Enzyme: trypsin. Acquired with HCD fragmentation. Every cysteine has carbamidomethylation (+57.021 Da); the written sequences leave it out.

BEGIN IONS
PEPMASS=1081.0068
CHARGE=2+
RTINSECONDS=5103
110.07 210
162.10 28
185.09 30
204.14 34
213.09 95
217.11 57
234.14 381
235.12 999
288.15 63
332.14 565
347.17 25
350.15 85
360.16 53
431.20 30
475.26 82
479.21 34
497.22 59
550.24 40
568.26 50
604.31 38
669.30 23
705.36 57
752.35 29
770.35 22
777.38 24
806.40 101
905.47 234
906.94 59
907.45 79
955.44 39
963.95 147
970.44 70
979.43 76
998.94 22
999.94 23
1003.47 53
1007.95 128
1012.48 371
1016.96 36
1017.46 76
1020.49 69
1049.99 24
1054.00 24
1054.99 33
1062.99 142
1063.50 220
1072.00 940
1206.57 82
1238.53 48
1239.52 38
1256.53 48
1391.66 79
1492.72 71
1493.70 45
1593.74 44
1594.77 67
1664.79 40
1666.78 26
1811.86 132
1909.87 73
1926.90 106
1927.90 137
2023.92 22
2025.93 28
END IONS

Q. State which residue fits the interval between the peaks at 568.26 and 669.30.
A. The difference is 101.04, which corresponds to threonine (T), residue mass 101.05.

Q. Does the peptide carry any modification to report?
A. No, none to report.

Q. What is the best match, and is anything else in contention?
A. HPDFATTGQWDVTTERDGK
Conf.: 99%
Close rivals: none

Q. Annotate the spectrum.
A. 110.07: immonium H, 185.09: int. PD-CO, 204.14: y2, 213.09: int. PD, 217.11: b2-H2O, 235.12: b2, 332.14: b3-H2O, 350.15: b3, 360.16: int. PDF, 431.20: int. PDFA, 475.26: y4, 479.21: b4-H2O, 497.22: b4, 550.24: b5-H2O, 568.26: b5, 604.31: y5, 669.30: b6, 705.36: y6, 752.35: b7-H2O, 770.35: b7, 806.40: y7, 905.47: y8, 955.44: b9, 963.95: y17++, 970.44: b17-H2O++, 979.43: b17++, 998.94: b18-H2O++, 1003.47: y9-NH3, 1007.95: b18++, 1012.48: y18++, 1020.49: y9, 1072.00: precursor-H2O++, 1206.57: y10, 1238.53: b11-H2O, 1239.52: b11-NH3, 1256.53: b11, 1391.66: y12, 1492.72: y13, 1593.74: y14, 1664.79: y15, 1811.86: y16, 1909.87: y17-NH3, 1926.90: y17, 1927.90: y17 13C, 2023.92: y18

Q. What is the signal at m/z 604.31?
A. The peak at m/z 604.31 comes from y5, that is, the last 5 residues (ERDGK), charge 1+.

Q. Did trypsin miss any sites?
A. missed=1; after R16.

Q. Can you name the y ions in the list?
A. y2, y4, y5, y6, y7, y8, y9, y10, y12, y13, y14, y15, y16, y17 and y18.